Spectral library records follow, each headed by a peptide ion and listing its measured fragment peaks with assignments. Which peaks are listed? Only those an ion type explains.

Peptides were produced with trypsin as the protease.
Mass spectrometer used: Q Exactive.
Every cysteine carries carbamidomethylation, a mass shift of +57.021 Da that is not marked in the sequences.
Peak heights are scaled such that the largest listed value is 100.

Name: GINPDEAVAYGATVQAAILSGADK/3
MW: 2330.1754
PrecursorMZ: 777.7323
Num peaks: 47
171.113 57 b2
173.129 22 TV-CO internal
185.128 6 AI internal
200.102 8 QA internal
201.124 29 TV internal
207.112 14 AY-CO internal
212.103 34 NP internal
213.087 21 PD internal
228.134 17 IN internal
230.115 6 y5-H2O 2+
235.107 6 AY internal
242.150 7 AVA internal
262.140 22 y2
271.140 8 QAA internal
285.156 45 b3
292.128 6 AYG internal
311.172 10 TVQ-H2O internal
329.181 10 TVQ internal
333.177 9 y3
342.131 31 PDE internal
382.210 7 b4
390.198 55 y4
400.221 8 ATVQ internal
413.168 46 PDEA internal
459.216 6 y5-H2O
477.230 100 y5
512.234 26 PDEAV internal
583.274 21 PDEAVA internal
590.315 81 y6
609.253 5 b6-NH3
626.278 24 b6
680.293 8 b7-NH3
697.315 25 b7
703.401 40 y7
774.435 70 y8
796.384 19 b8
845.471 78 y9
867.428 8 b9
955.519 7 y10-H2O
956.508 37 y10-NH3
973.532 87 y10
1030.474 7 b10
1031.486 7 b10 iso1
1072.594 23 y11
1173.646 15 y12
1301.711 8 y14
1302.708 8 y14 iso1
Confidence in the match: near certain, 99%

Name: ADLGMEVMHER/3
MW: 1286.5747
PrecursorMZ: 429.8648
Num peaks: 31
102.055 19 imm(E)
104.053 65 imm(M)
110.072 30 imm(H)
112.086 6 imm(R-NH3)
143.117 10 LG-CO internal
159.076 80 a2
161.074 72 GM-CO internal
171.112 22 LG internal
175.119 61 y1
187.071 73 b2
189.069 55 GM internal
201.123 70 DL-CO internal
221.114 7 y3 2+
229.117 22 DL internal
261.090 25 ME internal
286.138 18 DLG internal
286.632 6 y4 2+
304.160 27 y2
318.112 35 GME internal
336.167 6 y5 2+
391.683 17 y6-H2O 2+
441.220 54 y3
466.208 16 y7 2+
494.719 33 y8 2+
551.261 6 y9 2+
572.259 100 y4
671.326 59 y5
782.356 9 y6-H2O
800.367 84 y6
931.407 10 y7
988.430 41 y8
Confidence in the match: near certain, 99%